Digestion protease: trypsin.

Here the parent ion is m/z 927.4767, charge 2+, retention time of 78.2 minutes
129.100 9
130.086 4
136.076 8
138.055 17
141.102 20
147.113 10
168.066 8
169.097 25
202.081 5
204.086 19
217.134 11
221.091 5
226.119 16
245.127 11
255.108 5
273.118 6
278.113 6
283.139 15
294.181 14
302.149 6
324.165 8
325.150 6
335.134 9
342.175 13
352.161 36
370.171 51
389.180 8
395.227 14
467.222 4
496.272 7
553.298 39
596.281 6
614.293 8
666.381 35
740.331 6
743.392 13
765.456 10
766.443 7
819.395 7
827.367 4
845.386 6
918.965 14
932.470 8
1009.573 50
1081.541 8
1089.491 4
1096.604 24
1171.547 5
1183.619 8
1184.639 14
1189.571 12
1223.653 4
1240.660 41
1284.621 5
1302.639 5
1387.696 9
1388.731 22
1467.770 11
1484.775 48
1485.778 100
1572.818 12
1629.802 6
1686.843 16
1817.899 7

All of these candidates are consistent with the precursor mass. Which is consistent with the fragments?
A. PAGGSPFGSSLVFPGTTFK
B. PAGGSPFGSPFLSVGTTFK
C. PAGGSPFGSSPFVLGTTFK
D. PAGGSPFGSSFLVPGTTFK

Result: C, PAGGSPFGSSPFVLGTTFK.

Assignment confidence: 0.99
Fragment matches: y1 (147.113), y2 (294.181), y3 (395.227), y4 (496.272), y5 (553.298), y6 (666.381), y7 (765.456), y9 (1009.573), y10 (1096.604), y12 (1240.660), y14 (1484.775), b2 (169.097), b3 (226.119), b4 (283.139), b5 (370.171), b6 (467.222), b7 (614.293), b10 (845.386), b12 (1089.491), y1-NH3 (130.086), b5-H2O (352.161), b7-H2O (596.281), b9-H2O (740.331), b10-H2O (827.367), a2 (141.102), a5 (342.175), precursor-NH3(2+) (918.965), internal-GGS (202.081), internal-PF-CO (217.134), internal-PF (245.127), internal-AGGS (273.118), internal-PFG (302.149), internal-GSPF (389.180)